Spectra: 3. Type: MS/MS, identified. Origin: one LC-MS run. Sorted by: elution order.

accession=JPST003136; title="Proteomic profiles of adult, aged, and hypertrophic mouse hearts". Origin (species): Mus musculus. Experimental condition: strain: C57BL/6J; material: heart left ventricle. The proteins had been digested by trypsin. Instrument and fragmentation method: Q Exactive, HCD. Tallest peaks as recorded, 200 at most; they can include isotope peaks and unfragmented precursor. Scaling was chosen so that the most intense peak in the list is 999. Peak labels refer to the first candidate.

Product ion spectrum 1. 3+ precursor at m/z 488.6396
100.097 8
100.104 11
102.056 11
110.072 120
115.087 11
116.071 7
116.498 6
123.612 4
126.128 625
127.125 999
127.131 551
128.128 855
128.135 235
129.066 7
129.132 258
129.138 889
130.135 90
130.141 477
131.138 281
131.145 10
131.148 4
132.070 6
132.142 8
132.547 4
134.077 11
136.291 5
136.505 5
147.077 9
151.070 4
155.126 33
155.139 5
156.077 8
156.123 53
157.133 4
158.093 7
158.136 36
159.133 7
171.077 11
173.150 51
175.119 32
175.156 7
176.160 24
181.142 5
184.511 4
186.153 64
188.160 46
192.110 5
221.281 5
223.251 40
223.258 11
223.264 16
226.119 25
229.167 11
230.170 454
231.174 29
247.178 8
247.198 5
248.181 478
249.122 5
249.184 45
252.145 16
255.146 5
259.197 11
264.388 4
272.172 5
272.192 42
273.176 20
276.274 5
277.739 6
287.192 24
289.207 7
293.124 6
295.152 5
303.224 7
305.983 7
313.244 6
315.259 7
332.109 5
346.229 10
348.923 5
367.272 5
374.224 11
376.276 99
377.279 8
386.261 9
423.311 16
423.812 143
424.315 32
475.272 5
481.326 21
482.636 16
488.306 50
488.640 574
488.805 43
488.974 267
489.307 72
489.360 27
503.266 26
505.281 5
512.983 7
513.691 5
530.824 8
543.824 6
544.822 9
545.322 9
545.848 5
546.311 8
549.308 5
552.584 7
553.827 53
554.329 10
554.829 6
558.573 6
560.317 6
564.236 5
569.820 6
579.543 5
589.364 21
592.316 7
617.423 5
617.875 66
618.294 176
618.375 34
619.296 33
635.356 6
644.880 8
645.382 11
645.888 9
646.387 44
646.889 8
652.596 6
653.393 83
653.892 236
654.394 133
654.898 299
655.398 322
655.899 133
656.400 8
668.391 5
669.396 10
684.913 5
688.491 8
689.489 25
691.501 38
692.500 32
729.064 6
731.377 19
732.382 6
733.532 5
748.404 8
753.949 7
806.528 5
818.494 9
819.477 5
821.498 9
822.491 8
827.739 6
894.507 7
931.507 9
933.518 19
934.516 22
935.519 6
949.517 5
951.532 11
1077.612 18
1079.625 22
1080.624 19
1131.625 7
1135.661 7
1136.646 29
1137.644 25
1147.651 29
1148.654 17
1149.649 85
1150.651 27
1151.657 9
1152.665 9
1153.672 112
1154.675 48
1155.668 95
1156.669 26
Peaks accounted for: 376.276 -> y1 +K(tmt); 733.532 -> y2 +K(tmt); 367.272 -> y2++; 423.812 -> y3++ +L; 481.326 -> y4++ +D; 545.848 -> y5++ +E; 589.364 -> y6++ +S; 287.192 -> b1 +(tmt)-G; 374.224 -> b2 +S; 503.266 -> b3 +E; 618.294 -> b4 +D; 731.377 -> b5 +L; 544.822 -> b6++ +K(tmt); 259.197 -> a1; 346.229 -> a2; 475.272 -> a3; 482.636 -> precursor-H2O+++; 488.640 -> precursor+++; 102.056 -> E immonium; 230.170 -> whole tag; 126.128 -> reporter; 127.125 -> reporter; 127.131 -> reporter; 128.128 -> reporter; 128.135 -> reporter; 129.132 -> reporter; 129.138 -> reporter; 130.135 -> reporter; 130.141 -> reporter; 131.138 -> reporter; 131.145 -> reporter; 131.148 -> reporter; 231.174 -> whole tag M+1; 377.279 -> y1 M+1; 424.315 -> y3++ M+1; 488.974 -> precursor+++ M+1; 489.307 -> precursor+++ M+2; 545.322 -> b6++ M+1; 619.296 -> b4 M+1; 732.382 -> b5 M+1
Putative peptide: (tmt)-GSEDLK(tmt)K(tmt) (confidence 90%)
Calculated mass: 1462.8964 Da
Residues whose order the peaks leave open: none

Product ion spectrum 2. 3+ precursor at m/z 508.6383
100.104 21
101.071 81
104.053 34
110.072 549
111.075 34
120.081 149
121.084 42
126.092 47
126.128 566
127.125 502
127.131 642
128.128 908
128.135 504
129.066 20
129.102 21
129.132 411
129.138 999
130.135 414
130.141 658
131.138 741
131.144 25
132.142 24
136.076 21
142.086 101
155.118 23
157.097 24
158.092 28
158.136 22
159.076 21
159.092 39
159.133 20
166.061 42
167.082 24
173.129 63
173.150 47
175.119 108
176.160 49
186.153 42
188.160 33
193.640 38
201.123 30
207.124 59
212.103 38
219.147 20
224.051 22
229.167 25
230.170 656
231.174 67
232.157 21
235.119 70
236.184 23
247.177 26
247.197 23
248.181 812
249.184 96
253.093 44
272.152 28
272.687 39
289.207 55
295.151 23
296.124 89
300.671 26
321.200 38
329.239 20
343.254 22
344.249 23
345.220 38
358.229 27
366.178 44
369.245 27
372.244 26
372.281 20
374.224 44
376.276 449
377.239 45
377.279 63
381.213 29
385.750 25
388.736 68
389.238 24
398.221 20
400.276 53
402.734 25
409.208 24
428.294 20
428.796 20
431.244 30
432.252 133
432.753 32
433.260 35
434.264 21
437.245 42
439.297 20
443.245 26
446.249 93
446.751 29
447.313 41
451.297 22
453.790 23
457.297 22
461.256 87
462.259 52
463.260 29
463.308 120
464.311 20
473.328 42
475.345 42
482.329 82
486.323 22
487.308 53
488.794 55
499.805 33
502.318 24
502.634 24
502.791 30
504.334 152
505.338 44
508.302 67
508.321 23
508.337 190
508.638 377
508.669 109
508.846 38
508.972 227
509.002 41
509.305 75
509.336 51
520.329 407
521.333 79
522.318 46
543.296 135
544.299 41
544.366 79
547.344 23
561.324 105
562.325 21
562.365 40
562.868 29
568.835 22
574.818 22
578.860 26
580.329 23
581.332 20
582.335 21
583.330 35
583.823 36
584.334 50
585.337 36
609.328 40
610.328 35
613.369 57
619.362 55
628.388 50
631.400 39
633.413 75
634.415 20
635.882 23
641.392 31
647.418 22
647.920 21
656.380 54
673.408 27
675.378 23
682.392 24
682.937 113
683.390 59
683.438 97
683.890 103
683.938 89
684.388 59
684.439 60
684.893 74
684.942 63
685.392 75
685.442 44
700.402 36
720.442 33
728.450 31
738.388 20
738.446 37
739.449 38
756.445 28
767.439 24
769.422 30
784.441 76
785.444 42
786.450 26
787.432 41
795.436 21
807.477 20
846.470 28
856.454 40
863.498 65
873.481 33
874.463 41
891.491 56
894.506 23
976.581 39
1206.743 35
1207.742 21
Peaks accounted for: 376.276 -> y1 +K(tmt); 463.308 -> y2 +S; 232.157 -> y2++; 520.329 -> y3 +G; 633.413 -> y4 +L; 720.442 -> y5 +S; 807.477 -> y6 +S; 894.506 -> y7 +S; 193.640 -> b1++ +(tmt)-R; 402.734 -> b5++; 891.491 -> b6 +S; 446.249 -> b6++; 502.791 -> b7++ +L; 574.818 -> b9++ +GS; 502.318 -> y3-H2O; 482.329 -> b2-NH3; 613.369 -> b3-NH3; 700.402 -> b4-NH3; 787.432 -> b5-NH3; 873.481 -> b6-H2O; 874.463 -> b6-NH3; 437.245 -> b6-H2O++; 863.498 -> a6; 502.634 -> precursor-H2O+++; 508.638 -> precursor+++; 104.053 -> M immonium; 230.170 -> whole tag; 126.128 -> reporter; 127.125 -> reporter; 127.131 -> reporter; 128.128 -> reporter; 128.135 -> reporter; 129.132 -> reporter; 129.138 -> reporter; 130.135 -> reporter; 130.141 -> reporter; 131.138 -> reporter; 131.144 -> reporter; 132.142 -> reporter M+1; 231.174 -> whole tag M+1; 377.279 -> y1 M+1; 446.751 -> b6++ M+1; 464.311 -> y2 M+1; 508.972 -> precursor+++ M+1; 509.305 -> precursor+++ M+2; 521.333 -> y3 M+1; 634.415 -> y4 M+1
Putative peptide: (tmt)-RLMSSSLGSK(tmt) (confidence 99%)
Calculated mass: 1522.8907 Da
Residues whose order the peaks leave open: L2-M3

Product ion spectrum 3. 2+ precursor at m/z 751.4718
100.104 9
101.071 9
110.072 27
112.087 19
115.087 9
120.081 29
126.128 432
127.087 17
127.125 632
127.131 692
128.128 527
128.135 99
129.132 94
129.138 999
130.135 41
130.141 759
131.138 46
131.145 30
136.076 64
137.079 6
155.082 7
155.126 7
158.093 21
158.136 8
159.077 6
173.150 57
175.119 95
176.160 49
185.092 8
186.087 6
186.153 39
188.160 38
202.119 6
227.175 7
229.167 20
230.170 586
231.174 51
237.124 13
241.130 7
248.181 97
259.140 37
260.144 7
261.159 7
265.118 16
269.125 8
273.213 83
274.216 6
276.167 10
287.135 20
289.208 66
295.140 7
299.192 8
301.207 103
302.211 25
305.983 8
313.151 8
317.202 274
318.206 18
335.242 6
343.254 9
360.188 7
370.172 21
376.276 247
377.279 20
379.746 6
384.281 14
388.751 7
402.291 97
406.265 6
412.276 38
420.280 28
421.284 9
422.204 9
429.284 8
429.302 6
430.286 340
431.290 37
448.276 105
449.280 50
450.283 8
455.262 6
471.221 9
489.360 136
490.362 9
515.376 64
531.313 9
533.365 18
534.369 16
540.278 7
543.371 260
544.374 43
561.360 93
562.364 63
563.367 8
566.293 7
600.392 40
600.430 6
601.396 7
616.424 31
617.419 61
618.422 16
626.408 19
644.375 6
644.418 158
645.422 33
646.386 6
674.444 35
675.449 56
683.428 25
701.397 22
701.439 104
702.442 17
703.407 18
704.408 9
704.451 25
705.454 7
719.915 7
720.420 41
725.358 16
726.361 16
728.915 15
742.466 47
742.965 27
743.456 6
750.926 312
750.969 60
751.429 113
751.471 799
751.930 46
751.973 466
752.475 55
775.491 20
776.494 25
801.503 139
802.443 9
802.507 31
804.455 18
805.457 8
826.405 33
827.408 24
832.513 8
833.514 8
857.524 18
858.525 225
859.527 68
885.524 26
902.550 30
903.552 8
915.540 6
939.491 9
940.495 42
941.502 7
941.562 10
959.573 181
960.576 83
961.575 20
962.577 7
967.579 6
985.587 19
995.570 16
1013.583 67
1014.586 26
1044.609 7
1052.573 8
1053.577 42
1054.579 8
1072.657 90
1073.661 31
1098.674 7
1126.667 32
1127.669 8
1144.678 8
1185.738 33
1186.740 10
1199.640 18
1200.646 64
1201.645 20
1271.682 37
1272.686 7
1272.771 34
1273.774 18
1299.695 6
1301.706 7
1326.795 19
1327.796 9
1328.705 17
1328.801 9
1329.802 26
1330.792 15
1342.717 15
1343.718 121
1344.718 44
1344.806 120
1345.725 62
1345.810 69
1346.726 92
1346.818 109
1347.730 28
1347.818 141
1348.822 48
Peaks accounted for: 376.276 -> y1 +K(tmt); 489.360 -> y2 +L; 617.419 -> y3 +Q; 704.451 -> y4 +S; 801.503 -> y5 +P; 858.525 -> y6 +G; 959.573 -> y7 +T; 1072.657 -> y8 +L; 1185.738 -> y9 +L; 317.202 -> b1 +(tmt)-S; 430.286 -> b2 +L; 543.371 -> b3 +L; 644.418 -> b4 +T; 701.439 -> b5 +G; 885.524 -> b7 +PS; 1013.583 -> b8 +Q; 1126.667 -> b9 +L; 600.392 -> y3-NH3; 941.562 -> y7-H2O; 412.276 -> b2-H2O; 626.408 -> b4-H2O; 683.428 -> b5-H2O; 995.570 -> b8-H2O; 289.208 -> a1; 402.291 -> a2; 515.376 -> a3; 616.424 -> a4; 857.524 -> a7; 985.587 -> a8; 1098.674 -> a9; 742.466 -> precursor-H2O++; 751.471 -> precursor++; 127.087 -> internal-GP-CO; 155.082 -> internal-GP; 159.077 -> internal-TG; 185.092 -> internal-PS; 227.175 -> internal-LL; 295.140 -> internal-PSQ-H2O; 313.151 -> internal-PSQ; 370.172 -> internal-GPSQ; 101.071 -> Q immonium; 230.170 -> whole tag; 126.128 -> reporter; 127.125 -> reporter; 127.131 -> reporter; 128.128 -> reporter; 128.135 -> reporter; 129.132 -> reporter; 129.138 -> reporter; 130.135 -> reporter; 130.141 -> reporter; 131.138 -> reporter; 131.145 -> reporter; 231.174 -> whole tag M+1; 318.206 -> b1 M+1; 377.279 -> y1 M+1; 431.290 -> b2 M+1; 490.362 -> y2 M+1; 544.374 -> b3 M+1; 601.396 -> y3-NH3 M+1; 618.422 -> y3 M+1; 645.422 -> b4 M+1; 702.442 -> b5 M+1; 705.454 -> y4 M+1; 742.965 -> precursor-H2O++ M+1; 751.973 -> precursor++ M+1; 752.475 -> precursor++ M+2; 802.507 -> y5 M+1; 859.527 -> y6 M+1; 960.576 -> y7 M+1; 961.575 -> y7 M+2; 962.577 -> y7 M+3; 1014.586 -> b8 M+1; 1073.661 -> y8 M+1; 1127.669 -> b9 M+1; 1186.740 -> y9 M+1
Putative peptide: (tmt)-SLLTGPSQLK(tmt) (confidence 99%)
Calculated mass: 1500.9281 Da
Residues whose order the peaks leave open: none